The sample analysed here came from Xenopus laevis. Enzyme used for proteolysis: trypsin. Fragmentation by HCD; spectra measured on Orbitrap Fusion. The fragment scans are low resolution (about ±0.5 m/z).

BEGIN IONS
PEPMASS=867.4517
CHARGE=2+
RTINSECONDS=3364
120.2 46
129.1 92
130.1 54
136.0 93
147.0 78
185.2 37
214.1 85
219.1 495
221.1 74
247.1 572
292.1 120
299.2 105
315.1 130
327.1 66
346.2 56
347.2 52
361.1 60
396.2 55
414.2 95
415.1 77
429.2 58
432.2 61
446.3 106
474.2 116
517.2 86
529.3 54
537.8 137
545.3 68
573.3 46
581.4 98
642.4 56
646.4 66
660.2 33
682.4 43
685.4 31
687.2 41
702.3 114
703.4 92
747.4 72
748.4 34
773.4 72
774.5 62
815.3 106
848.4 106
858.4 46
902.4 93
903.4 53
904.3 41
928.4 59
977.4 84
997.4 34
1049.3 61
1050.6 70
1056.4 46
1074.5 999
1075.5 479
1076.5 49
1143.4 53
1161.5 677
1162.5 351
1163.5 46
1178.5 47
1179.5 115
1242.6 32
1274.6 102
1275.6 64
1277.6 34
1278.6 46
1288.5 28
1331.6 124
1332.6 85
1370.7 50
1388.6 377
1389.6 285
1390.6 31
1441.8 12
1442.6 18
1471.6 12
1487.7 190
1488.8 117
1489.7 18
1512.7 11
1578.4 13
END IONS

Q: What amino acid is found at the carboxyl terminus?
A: It is lysine (K).

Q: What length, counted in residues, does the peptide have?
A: Peptide length = 16 residues.

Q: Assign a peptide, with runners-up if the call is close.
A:
#1 VFVGGLSPETTEEQIK, confident, 99%

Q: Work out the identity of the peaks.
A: 147.0 y1 +K; 517.2 y4 +EQI; 646.4 y5 +E; 747.4 y6 +T; 848.4 y7 +T; 977.4 y8 +E; 1074.5 y9 +P; 537.8 y9^2; 1161.5 y10 +S; 581.4 y10^2; 1274.6 y11 +L; 1331.6 y12 +G; 1388.6 y13 +G; 1487.7 y14 +V; 247.1 b2 +VF; 346.2 b3 +V; 573.3 b6 +GGL; 660.2 b7 +S; 129.1 y1-18; 1056.4 y9-18; 1143.4 y10-18; 1370.7 y13-18; 642.4 b7-18; 219.1 a2; 432.2 a5; 545.3 a6; 120.2 Imm-F; 748.4 y6 M+1; 1075.5 y9 M+1; 1162.5 y10 M+1; 1275.6 y11 M+1; 1332.6 y12 M+1; 1389.6 y13 M+1; 1488.8 y14 M+1

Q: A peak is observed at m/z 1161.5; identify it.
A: The peak at m/z 1161.5 comes from y10, that is, the last 10 residues (SPETTEEQIK), charge 1+.

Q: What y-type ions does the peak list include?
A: y1, y4, y5, y6, y7, y8, y9, y10, y11, y12, y13 and y14.

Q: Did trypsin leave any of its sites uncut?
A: None were missed.